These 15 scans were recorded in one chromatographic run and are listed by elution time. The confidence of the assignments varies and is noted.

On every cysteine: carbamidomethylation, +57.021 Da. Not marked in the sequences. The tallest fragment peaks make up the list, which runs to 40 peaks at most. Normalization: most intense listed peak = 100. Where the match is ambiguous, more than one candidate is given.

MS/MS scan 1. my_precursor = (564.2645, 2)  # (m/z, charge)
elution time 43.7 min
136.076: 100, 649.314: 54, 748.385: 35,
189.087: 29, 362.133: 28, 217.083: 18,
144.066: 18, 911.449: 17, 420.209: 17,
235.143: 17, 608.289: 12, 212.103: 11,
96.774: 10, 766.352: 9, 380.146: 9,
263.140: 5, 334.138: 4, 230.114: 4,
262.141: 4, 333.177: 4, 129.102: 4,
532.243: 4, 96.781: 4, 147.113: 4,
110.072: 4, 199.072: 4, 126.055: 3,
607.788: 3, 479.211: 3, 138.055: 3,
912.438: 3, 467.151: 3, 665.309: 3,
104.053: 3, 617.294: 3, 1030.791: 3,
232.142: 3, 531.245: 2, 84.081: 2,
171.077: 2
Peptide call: DTYVTQSADK
Est. probability: 0.99
Precursor error: +0.2 ppm | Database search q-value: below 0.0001 | From protein: Mating pair stabilization protein TraN (traN, P24082) | Residues whose order the peaks leave open: D1-T2, T5-Q6
Ions assigned: 84.081 imm. K-NH3; 129.102 y1-H2O; 136.076 imm. Y; 147.113 y1; 189.087 a2; 199.072 b2-H2O; 212.103 internal TQ-H2O; 217.083 b2; 230.114 internal TQ; 235.143 internal YV-CO; 262.141 y2; 263.140 internal YV; 333.177 y3; 362.133 b3-H2O; 380.146 b3; 420.209 y4; 479.211 b4; 531.245 y5-NH3; 649.314 y6; 748.385 y7; 911.449 y8

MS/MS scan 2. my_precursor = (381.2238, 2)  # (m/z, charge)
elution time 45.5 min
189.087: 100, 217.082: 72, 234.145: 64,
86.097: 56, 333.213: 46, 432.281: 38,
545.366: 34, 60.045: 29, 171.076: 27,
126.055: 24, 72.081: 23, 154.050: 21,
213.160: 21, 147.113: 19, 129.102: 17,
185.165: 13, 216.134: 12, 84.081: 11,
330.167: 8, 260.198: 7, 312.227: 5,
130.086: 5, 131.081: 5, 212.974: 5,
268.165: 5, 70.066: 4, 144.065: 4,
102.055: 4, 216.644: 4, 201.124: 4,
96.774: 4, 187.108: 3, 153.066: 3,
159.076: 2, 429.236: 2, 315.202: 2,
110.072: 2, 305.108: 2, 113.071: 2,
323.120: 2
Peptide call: SEIVVSK
Est. probability: 0.99
Precursor error: -0.0 ppm | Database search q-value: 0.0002 | From protein: Lysine-sensitive aspartokinase 3 (lysC, P08660) | Residues whose order the peaks leave open: S1-E2
Ions assigned: 60.045 a1; 72.081 imm. V; 84.081 imm. K-NH3; 86.097 imm. L/I; 102.055 imm. E; 129.102 y1-H2O; 130.086 y1-NH3; 147.113 y1; 185.165 internal IV-CO; 187.108 internal VS; 189.087 a2; 213.160 internal IV; 216.134 y2-H2O; 216.644 y4++; 217.082 b2; 234.145 y2; 312.227 internal IVV; 315.202 y3-H2O; 330.167 b3; 333.213 y3; 429.236 b4; 432.281 y4; 545.366 y5

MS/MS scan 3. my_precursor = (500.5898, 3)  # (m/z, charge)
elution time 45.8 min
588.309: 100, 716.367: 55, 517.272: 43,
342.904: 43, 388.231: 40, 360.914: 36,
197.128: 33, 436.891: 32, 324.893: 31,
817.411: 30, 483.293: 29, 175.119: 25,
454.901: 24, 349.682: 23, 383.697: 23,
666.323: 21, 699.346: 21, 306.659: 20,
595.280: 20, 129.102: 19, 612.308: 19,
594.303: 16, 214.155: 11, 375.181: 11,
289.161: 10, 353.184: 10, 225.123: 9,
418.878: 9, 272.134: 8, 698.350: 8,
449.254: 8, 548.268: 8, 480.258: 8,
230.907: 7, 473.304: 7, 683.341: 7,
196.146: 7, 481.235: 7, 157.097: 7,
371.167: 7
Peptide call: QLQQNATQAEVNR
Est. probability: 0.99
Precursor error: -0.8 ppm | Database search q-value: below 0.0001 | From protein: Uncharacterized protein YpfJ (ypfJ, P64431) | Residues whose order the peaks leave open: Q1-N5
Ions assigned: 175.119 y1; 214.155 a2; 225.123 b2-NH3; 272.134 y2-NH3; 289.161 y2; 349.682 y6-H2O++; 353.184 b3-NH3; 371.167 internal QQN; 388.231 y3; 480.258 b4-H2O; 481.235 b4-NH3; 517.272 y4; 588.309 y5; 594.303 b5-H2O; 595.280 b5-NH3; 612.308 b5; 666.323 b6-NH3; 683.341 b6; 698.350 y6-H2O; 699.346 y6-NH3; 716.367 y6; 817.411 y7

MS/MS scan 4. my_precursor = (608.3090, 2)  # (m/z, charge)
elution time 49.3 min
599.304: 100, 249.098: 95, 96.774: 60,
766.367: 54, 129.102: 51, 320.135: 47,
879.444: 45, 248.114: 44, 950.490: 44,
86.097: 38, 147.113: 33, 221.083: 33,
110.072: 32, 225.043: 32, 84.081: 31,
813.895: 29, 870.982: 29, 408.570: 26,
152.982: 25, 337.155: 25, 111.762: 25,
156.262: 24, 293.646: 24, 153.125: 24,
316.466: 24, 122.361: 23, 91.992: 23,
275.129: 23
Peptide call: QHALFSEQQK
Est. probability: 0.90
Precursor error: -0.8 ppm | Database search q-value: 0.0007 | From protein: Regulatory ATPase RavA (ravA, P31473) | Residues whose order the peaks leave open: Q1-H2, F5-Q9
Ions assigned: 84.081 imm. K-NH3; 86.097 imm. L/I; 110.072 imm. H; 129.102 y1-H2O; 147.113 y1; 248.114 b2-H2O; 249.098 b2-NH3; 320.135 b3-NH3; 337.155 b3; 599.304 parent-H2O++; 766.367 y6; 879.444 y7; 950.490 y8

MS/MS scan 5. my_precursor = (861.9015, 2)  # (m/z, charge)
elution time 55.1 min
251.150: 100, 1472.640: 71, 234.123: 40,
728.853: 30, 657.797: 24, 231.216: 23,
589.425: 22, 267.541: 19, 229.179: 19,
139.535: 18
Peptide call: LHPEDAESQPLTDDR
Est. probability: 0.60
Ions assigned: 251.150 b2; 1472.640 y13

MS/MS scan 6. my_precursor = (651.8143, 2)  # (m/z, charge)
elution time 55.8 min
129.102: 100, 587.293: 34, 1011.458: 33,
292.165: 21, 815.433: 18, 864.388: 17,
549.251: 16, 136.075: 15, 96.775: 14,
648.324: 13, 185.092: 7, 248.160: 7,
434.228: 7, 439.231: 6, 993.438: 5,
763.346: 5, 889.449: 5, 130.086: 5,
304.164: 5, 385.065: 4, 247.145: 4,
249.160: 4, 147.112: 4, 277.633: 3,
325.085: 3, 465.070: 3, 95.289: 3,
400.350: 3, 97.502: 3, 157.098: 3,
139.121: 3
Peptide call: KYEEYINSEK
Est. probability: 0.60
Ions assigned: 129.102 y1-H2O; 130.086 y1-NH3; 136.075 imm. Y; 147.112 y1; 292.165 b2; 993.438 y8-H2O; 1011.458 y8

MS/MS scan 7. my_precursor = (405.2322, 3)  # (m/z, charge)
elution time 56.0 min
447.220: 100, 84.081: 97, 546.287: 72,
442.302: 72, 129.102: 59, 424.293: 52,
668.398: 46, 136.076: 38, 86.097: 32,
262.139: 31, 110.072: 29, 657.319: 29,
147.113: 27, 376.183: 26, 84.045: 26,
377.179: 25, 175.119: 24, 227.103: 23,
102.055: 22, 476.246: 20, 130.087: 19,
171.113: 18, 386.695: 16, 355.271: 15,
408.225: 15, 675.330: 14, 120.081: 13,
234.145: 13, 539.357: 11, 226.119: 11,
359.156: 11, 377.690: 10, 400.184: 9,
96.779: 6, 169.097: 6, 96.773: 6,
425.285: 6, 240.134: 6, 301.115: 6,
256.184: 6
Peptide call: KLLSPEVANDK
Est. probability: 0.99
Precursor error: +2.8 ppm | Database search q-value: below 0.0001 | From protein: Spermidine/putrescine-binding periplasmic protein (potD, P0AFK9) | Residues whose order the peaks leave open: K1-L3
Ions assigned: 84.045 imm. E-H2O; 84.081 imm. K-NH3; 86.097 imm. L/I; 102.055 imm. E; 129.102 y1-H2O; 130.087 y1-NH3; 147.113 y1; 171.113 internal VA; 227.103 internal PE; 262.139 y2; 301.115 internal AND; 355.271 b3; 359.156 y3-NH3; 376.183 y3; 377.690 y7-H2O++; 386.695 y7++; 400.184 internal VAND; 424.293 b4-H2O; 442.302 b4; 447.220 y4; 539.357 b5; 546.287 y5; 657.319 y6-H2O; 668.398 b6; 675.330 y6

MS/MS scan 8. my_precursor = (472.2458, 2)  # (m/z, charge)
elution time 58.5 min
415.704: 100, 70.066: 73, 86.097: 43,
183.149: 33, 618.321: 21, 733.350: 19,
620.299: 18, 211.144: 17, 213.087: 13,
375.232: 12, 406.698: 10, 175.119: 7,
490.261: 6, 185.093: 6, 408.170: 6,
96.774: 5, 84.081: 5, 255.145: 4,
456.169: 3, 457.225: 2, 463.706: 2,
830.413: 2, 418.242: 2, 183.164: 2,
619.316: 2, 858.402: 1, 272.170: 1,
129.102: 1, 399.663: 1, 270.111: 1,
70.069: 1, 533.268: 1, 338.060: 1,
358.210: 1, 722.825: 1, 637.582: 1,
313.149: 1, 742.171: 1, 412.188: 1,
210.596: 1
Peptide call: LPDGADLSR
Est. probability: 0.99
Precursor error: -0.0 ppm | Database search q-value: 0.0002 | From protein: Multifunctional conjugation protein TraI (traI, P14565) | Residues whose order the peaks leave open: G4-A5, L7-S8
Ions assigned: 70.066 imm. P; 86.097 imm. L/I; 175.119 y1; 183.149 a2; 185.093 internal PD-CO; 211.144 b2; 213.087 internal PD; 270.111 internal PDG; 358.210 y3-NH3; 375.232 y3; 406.698 y8-H2O++; 415.704 y8++; 456.169 internal PDGAD; 490.261 y4; 618.321 y6; 733.350 y7

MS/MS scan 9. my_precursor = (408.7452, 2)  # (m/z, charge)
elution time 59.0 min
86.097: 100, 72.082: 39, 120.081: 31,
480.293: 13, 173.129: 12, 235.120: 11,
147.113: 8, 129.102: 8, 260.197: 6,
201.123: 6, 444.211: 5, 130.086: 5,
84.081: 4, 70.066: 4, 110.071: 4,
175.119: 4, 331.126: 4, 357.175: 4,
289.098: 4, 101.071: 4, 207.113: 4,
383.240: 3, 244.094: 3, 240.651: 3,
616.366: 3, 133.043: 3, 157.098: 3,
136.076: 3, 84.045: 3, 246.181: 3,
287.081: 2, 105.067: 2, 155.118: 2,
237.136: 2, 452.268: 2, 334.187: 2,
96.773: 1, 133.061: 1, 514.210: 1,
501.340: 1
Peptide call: LSDQIIK
Est. probability: 0.98
Precursor error: +0.7 ppm | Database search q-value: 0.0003 | From protein: Dihydroxy-acid dehydratase (ilvD, Q8XAV1) | Residues whose order the peaks leave open: L1-S2
Ions assigned: 84.045 imm. Q-NH3; 84.081 imm. K-NH3; 86.097 imm. L/I; 101.071 imm. Q; 129.102 y1-H2O; 130.086 y1-NH3; 147.113 y1; 173.129 a2; 201.123 b2; 244.094 internal DQ; 260.197 y2; 331.126 internal SDQ; 357.175 internal DQI; 444.211 b4; 501.340 y4; 616.366 y5

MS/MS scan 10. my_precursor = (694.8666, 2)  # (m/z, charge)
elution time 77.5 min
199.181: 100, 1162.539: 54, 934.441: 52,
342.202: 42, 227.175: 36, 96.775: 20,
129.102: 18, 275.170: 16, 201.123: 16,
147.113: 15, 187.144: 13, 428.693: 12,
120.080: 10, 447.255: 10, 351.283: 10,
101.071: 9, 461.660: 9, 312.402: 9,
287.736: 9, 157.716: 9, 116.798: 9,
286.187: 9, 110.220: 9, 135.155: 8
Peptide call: LIDLGSDEVATAGK
Est. probability: 0.90
Precursor error: -0.6 ppm | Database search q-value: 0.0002 | From protein: Methyl-accepting chemotaxis protein III (trg, P05704) | Residues whose order the peaks leave open: G5-V9, A10-T11, A12-G13
Ions assigned: 129.102 y1-H2O; 147.113 y1; 199.181 a2; 227.175 b2; 275.170 y3; 342.202 b3; 447.255 y5; 934.441 y10; 1162.539 y12

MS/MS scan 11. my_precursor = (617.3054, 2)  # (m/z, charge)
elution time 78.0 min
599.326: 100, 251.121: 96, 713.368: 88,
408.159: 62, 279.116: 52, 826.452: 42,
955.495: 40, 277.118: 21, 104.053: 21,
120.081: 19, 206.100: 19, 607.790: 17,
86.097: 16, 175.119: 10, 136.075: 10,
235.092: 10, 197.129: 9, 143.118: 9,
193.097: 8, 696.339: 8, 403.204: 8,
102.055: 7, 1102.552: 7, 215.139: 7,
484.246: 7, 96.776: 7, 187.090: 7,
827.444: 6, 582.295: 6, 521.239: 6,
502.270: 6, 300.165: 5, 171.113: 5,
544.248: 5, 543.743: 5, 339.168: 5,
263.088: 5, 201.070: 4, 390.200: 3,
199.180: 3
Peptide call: MFEINPVNNR
Est. probability: 0.99
Precursor error: -0.8 ppm | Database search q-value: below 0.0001 | From protein: Peptide chain release factor 2 (prfB, P66024) | Residues whose order the peaks leave open: M1-F2
Ions assigned: 86.097 imm. L/I; 102.055 imm. E; 104.053 imm. M; 120.081 imm. F; 175.119 y1; 197.129 internal PV; 251.121 a2; 277.118 internal FE; 279.116 b2; 300.165 y5++; 390.200 internal FEI; 403.204 y3; 408.159 b3; 502.270 y4; 521.239 b4; 582.295 y5-NH3; 599.326 y5; 696.339 y6-NH3; 713.368 y6; 826.452 y7; 955.495 y8

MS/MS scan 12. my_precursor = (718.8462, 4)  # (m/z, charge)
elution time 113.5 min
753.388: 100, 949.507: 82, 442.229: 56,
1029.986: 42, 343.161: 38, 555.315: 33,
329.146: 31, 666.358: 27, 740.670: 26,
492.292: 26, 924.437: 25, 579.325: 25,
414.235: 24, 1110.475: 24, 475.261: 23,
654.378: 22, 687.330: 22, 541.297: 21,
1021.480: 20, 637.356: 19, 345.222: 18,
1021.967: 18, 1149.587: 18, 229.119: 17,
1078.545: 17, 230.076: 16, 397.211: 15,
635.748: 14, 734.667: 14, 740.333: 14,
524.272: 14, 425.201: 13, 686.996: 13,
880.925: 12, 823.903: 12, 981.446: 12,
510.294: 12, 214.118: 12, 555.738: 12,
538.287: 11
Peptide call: IDNVLVCPNSNCISHAEPVSSSFAVR
Est. probability: 0.99
Precursor error: -3.0 ppm | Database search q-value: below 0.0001 | From protein: Aspartate carbamoyltransferase regulatory chain (pyrI, P0A7F5) | Residues whose order the peaks leave open: I1-D2, C12-H15, P18-V19, A24-R26
Ions assigned: 214.118 internal NV; 229.119 b2; 230.076 internal DN; 329.146 internal DNV; 343.161 b3; 345.222 y3; 414.235 a4; 425.201 b4-NH3; 442.229 b4; 475.261 y9++; 492.292 y4; 538.287 b5-NH3; 555.315 b5; 579.325 y5; 637.356 b6-NH3; 654.378 b6; 666.358 y6; 686.996 y19+++; 687.330 y19+++ 13C; 740.333 y20+++; 740.670 y20+++ 13C; 753.388 y7; 823.903 y15++; 880.925 y16++; 924.437 y17++; 949.507 y9; 981.446 y18++; 1021.480 y19-NH3++; 1029.986 y19++; 1078.545 y10; 1149.587 y11

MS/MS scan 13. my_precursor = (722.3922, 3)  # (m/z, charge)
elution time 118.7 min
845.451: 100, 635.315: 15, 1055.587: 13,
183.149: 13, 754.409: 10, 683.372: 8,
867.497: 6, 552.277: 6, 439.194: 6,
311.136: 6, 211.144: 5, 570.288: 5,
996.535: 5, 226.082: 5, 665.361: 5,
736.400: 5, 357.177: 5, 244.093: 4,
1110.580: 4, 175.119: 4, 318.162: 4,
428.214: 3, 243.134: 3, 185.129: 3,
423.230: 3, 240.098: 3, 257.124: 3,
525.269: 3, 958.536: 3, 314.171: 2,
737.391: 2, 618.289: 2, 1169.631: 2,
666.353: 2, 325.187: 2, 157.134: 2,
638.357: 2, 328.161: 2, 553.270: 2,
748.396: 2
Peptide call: EAQQLLALENPLPLPAYER
Est. probability: 0.99
Precursor error: +0.9 ppm | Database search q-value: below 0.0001 | From protein: Glycine--tRNA ligase alpha subunit (glyQ, P67026) | Residues whose order the peaks leave open: E1-L5, P15-E18
Ions assigned: 157.134 internal LA-CO; 175.119 y1; 183.149 internal PL-CO; 185.129 internal LA; 211.144 internal PL; 226.082 internal EN-H2O; 243.134 internal LE; 244.093 internal EN; 257.124 internal QQ; 311.136 b3-H2O; 314.171 internal ALE; 318.162 y5++; 325.187 internal NPL; 328.161 internal AQQ; 357.177 internal LEN; 423.230 y7++; 428.214 internal ALEN; 439.194 b4-H2O; 552.277 b5-H2O; 570.288 b5; 618.289 y5-NH3; 635.315 y5; 665.361 b6-H2O; 683.372 b6; 736.400 b7-H2O; 748.396 y6; 754.409 b7; 845.451 y7; 867.497 b8; 958.536 y8; 996.535 b9; 1055.587 y9; 1110.580 b10; 1169.631 y10

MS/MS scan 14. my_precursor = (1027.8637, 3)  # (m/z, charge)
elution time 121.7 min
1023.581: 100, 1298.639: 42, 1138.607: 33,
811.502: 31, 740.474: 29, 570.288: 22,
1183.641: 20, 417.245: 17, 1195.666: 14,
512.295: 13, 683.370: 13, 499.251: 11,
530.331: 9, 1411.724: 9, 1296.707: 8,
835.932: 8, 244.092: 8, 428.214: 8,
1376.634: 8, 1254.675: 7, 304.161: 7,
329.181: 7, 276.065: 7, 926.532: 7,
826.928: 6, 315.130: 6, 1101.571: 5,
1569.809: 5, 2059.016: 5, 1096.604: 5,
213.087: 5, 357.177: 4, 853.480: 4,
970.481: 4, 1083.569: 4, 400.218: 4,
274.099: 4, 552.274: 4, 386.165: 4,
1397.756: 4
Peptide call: AGDIAAAIGLKDVTTGDTLCDPDAPIILER
Est. probability: 0.99
Precursor error: -0.2 ppm | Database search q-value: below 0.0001 | From protein: Elongation factor G (fusA, P0A6N0) | Residues whose order the peaks leave open: A1-D3, G9-L10, K11-D12, G16-D17, A24-I26, E29-R30
Ions assigned: 213.087 internal DP; 244.092 b3; 276.065 internal CD; 304.161 y2; 329.181 a4; 357.177 b4; 400.218 y3-NH3; 417.245 y3; 428.214 b5; 499.251 b6; 512.295 y9++; 530.331 y4; 552.274 b7-H2O; 570.288 b7; 683.370 b8; 811.502 y7; 826.928 b18-H2O++; 835.932 b18++; 853.480 b10; 926.532 y8; 1023.581 y9; 1096.604 b12; 1138.607 y10; 1195.666 b13; 1296.707 b14; 1298.639 y11; 1397.756 b15; 1411.724 y12; 1569.809 b17; 2059.016 b21

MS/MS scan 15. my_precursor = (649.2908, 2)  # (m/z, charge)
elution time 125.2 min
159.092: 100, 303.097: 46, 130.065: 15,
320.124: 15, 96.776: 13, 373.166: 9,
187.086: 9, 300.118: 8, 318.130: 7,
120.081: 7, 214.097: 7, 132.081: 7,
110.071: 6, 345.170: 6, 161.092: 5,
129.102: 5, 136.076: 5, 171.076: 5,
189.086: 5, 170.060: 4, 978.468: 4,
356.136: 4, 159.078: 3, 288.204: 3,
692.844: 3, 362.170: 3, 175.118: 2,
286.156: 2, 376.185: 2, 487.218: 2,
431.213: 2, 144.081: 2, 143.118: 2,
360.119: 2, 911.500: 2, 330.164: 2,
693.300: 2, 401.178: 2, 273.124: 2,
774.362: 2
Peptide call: TSELFDVWWD
Est. probability: 0.99
Precursor error: +0.6 ppm | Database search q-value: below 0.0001 | From protein: Uncharacterized protein YggL (yggL, P38521) | Residues whose order the peaks leave open: T1-S2, F5-D6, V7-W8, W9-D10
Ions assigned: 120.081 imm. F; 159.092 imm. W; 161.092 a2; 171.076 b2-H2O; 189.086 b2; 286.156 internal VW; 300.118 b3-H2O; 318.130 b3; 320.124 y2; 330.164 internal SEL; 345.170 internal WW-CO; 362.170 internal FDV; 373.166 internal WW; 376.185 internal LFD; 431.213 b4; 693.300 b6; 774.362 b7-H2O; 978.468 b8

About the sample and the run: The study's record names Escherichia coli and Bacillus subtilis subsp. subtilis 6051-HGW. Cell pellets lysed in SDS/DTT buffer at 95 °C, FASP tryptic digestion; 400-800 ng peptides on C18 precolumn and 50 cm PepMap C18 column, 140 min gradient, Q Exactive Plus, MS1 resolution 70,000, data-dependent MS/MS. Sample conditions: strain: K12; material: cells; medium: M9 minimal medium with glucose; treatment: glucose-2-13C labeling; dose: 0% 13C2 glucose (natural abundance). The protein sample was treated with trypsin for digestion. Acquisition details: instrument Q Exactive Plus, fragmentation HCD.